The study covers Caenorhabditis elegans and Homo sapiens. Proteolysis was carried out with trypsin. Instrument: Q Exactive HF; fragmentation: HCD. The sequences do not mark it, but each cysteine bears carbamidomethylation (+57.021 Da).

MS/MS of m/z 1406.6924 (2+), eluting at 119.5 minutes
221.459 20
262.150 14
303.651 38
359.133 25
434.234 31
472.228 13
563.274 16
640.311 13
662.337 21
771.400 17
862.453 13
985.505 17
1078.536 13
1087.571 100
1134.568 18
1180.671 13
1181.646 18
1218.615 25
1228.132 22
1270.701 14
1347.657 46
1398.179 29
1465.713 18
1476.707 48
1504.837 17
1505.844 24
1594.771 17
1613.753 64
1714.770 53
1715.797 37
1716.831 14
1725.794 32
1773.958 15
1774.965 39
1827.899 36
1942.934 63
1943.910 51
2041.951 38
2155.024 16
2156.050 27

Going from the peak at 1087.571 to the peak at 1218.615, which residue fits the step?
Peak-to-peak difference 131.044; matches methionine (M), residue mass 131.040.

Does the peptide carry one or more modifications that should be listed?
Nope.

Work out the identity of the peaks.
262.150: y2
359.133: b3
434.234: y4
563.274: y5
640.311: b6-H2O
662.337: y6
771.400: b7
862.453: y8
985.505: b9
1087.571: y10
1134.568: y20^2
1218.615: y11
1347.657: y12
1398.179: precursor-NH3^2
1465.713: b13
1476.707: y13
1594.771: b14
1613.753: y14
1725.794: b15
1827.899: y16
1942.934: y17
2041.951: y18

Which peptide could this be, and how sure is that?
{"WGDSVLLVDLTHEEMPQSIVEATSR": "high"}

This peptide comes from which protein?
Large ribosomal subunit protein uL4m (MRPL4, Q9BYD3, Homo sapiens), residues 212 to 236.

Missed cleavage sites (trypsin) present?
No site was missed.

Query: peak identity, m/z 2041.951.
Assignment for m/z 2041.951: y18, i.e. the last 18 residues (VDLTHEEMPQSIVEATSR), charge 1+.